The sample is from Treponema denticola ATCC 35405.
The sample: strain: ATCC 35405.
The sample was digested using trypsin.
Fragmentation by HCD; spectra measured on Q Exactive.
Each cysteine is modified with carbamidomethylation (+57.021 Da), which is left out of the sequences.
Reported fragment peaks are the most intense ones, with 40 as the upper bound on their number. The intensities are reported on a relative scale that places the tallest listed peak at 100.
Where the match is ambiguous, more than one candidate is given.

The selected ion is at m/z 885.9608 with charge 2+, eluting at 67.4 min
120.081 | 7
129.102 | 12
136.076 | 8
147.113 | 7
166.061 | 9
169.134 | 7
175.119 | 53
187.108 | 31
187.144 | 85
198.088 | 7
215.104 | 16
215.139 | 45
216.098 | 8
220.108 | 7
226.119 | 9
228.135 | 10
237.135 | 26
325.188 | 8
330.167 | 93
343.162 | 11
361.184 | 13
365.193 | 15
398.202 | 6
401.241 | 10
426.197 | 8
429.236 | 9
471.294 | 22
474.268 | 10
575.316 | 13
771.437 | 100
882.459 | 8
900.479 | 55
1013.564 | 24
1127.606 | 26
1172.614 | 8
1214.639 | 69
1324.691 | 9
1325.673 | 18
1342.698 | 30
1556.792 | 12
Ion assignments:
y7+ 771.437
b3+ 330.167
a2+ 187.144
y11+ 1214.639
y8+ 900.479
y1+ 175.119
b2+ 215.139
int(DV-CO) 187.108
y12+ 1342.698
y10+ 1127.606
y9+ 1013.564
y12-NH3+ 1325.673
int(DV) 215.104
y5+ 575.316
y3+ 361.184
y14+ 1556.792
int(DVQ) 343.162
a4+ 401.241
y4+ 474.268
int(VQ) 228.135
b4+ 429.236
y12-H2O+ 1324.691
int(QS) 216.098
int(QS-H2O) 198.088
Best candidate: TIDVQSNIEPVTLADR
Conf.: very likely
Alternative assignments: none
Mods: none; Molecular formula: C75H127N21O28; Calculated mass: 1769.9159 Da; Mass error: -5.0 ppm; Backbone bonds with an ion: 12 of 15; Order not fixed by the main ion series: T1-I2, P10-V11, A14-D15